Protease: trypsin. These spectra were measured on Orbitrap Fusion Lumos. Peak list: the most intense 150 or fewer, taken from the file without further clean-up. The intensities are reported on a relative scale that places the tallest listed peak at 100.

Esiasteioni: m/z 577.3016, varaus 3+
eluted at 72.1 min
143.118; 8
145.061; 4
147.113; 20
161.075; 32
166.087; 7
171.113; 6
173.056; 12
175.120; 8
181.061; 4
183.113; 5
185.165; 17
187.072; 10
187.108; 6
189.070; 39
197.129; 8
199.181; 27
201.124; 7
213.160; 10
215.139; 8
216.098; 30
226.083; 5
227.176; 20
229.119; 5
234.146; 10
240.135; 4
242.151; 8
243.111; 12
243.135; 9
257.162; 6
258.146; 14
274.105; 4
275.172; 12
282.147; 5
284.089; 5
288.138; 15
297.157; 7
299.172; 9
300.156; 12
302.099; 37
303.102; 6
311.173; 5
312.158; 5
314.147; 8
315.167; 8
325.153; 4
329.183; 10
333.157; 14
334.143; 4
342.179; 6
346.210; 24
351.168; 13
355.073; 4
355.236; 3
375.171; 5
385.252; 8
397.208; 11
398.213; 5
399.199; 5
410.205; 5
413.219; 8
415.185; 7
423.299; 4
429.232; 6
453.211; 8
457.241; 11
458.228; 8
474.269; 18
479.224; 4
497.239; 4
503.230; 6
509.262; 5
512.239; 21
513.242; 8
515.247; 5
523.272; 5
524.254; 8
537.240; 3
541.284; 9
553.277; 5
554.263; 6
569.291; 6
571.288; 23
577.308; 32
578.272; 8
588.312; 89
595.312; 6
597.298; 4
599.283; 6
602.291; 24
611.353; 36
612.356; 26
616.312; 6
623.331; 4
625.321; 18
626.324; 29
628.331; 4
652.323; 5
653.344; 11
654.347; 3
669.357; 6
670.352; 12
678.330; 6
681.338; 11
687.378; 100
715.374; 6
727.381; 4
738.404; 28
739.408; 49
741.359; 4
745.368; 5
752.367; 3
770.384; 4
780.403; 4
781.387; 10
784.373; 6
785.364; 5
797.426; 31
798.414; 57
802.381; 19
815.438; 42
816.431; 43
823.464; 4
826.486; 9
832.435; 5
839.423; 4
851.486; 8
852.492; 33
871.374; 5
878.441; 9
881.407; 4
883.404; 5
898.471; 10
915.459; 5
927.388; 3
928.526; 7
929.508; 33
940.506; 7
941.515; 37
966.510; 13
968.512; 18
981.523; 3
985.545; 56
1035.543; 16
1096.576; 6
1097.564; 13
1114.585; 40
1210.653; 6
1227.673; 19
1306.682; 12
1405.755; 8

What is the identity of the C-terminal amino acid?
It is lysine (K).

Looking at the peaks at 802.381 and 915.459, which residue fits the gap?
The gap comes to 113.078. The residue that fits is leucine or isoleucine (L/I), residue mass 113.084.

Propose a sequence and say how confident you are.
GMVSQLEGLQVNQAQK
Est. probability: 0.99

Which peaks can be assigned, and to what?
m/z 147.11: y1
m/z 275.17: y2
m/z 346.21: y3
m/z 474.27: y4
m/z 588.31: y5
m/z 687.38: y6
m/z 815.44: y7
m/z 928.53: y8
m/z 985.55: y9
m/z 1114.59: y10
m/z 1227.67: y11
m/z 189.07: b2
m/z 288.14: b3
m/z 375.17: b4
m/z 503.23: b5
m/z 616.31: b6
m/z 802.38: b8
m/z 915.46: b9
m/z 257.16: y2-H2O
m/z 258.15: y2-NH3
m/z 329.18: y3-NH3
m/z 457.24: y4-NH3
m/z 571.29: y5-NH3
m/z 670.35: y6-NH3
m/z 798.41: y7-NH3
m/z 968.51: y9-NH3
m/z 1096.58: y10-H2O
m/z 1097.56: y10-NH3
m/z 1210.65: y11-NH3
m/z 669.36: y12-H2O^2
m/z 599.28: b6-NH3
m/z 784.37: b8-H2O
m/z 161.08: a2
m/z 143.12: int. GL-CO
m/z 171.11: int. GL
m/z 187.07: int. EG
m/z 187.11: int. VS
m/z 215.14: int. LE-CO
m/z 216.10: int. SQ
m/z 242.15: int. QL
m/z 243.11: int. NQ
m/z 243.14: int. LE
m/z 282.15: int. LEG-H2O
m/z 297.16: int. VSQ-H2O
m/z 299.17: int. GLQ
m/z 300.16: int. LEG
m/z 314.15: int. NQA
m/z 315.17: int. VSQ
m/z 342.18: int. QVN
m/z 458.23: int. SQLE
Further peaks fit a co-eluting peptide: DGEILIDYSK/2 at m/z 576.79, with b2 173.06, y2 234.15, b3 302.10, y3 397.21, b4 415.19, y4 512.24, y5 625.32, y6 738.40, y7 851.49